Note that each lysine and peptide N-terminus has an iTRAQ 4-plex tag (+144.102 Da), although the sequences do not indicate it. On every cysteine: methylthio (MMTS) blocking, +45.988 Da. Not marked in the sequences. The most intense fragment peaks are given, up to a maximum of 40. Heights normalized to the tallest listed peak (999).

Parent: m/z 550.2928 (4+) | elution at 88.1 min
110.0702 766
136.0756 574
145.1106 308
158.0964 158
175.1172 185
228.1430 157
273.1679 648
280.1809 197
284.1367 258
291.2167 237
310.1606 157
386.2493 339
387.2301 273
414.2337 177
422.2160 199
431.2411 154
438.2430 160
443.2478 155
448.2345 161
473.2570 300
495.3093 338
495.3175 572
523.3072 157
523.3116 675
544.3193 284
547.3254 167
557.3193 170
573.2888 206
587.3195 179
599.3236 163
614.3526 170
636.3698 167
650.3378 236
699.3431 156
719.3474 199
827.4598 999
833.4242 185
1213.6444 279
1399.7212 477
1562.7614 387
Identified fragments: 175.1172 (y_1); 431.2411 (y_4); 544.3193 (y_5); 827.4598 (y_7); 414.2337 (y_7++); 1213.6444 (y_10); 1399.7212 (y_12); 1562.7614 (y_13); 273.1679 (b_1); 386.2493 (b_2); 523.3116 (b_3); 495.3175 (a_3); 110.0702 (Imm-H); 136.0756 (Imm-Y); 145.1106 (whole tag)
Candidate: QLHIYADETRPWLQGAR (confidence 99%)
Modifications: only the fixed ones
Formula: C96[13C]3H152N29[15N]O27
Calculated monoisotopic mass: 2197.1514 Da
Intensity explained: 58%
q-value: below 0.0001
Organism: Acidithiobacillus ferrooxidans
Precursor neutral mass: 2197.142 Da

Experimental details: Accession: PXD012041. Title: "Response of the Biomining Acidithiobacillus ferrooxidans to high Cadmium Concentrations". The sample is from Acidithiobacillus ferrooxidans ATCC 53993. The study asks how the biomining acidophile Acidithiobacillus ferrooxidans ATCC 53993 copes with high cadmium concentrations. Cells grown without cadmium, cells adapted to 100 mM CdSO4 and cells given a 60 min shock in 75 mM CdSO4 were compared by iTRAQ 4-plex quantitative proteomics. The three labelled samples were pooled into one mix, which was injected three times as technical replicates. The sample: strain: ATCC 53993; material: cells; itraq mix: control (114), adapted to 100 mM CdSO4 (115), 60 min shock in 75 mM CdSO4 (116). The digest was prepared with trypsin. Acquisition was done on TripleTOF 5600.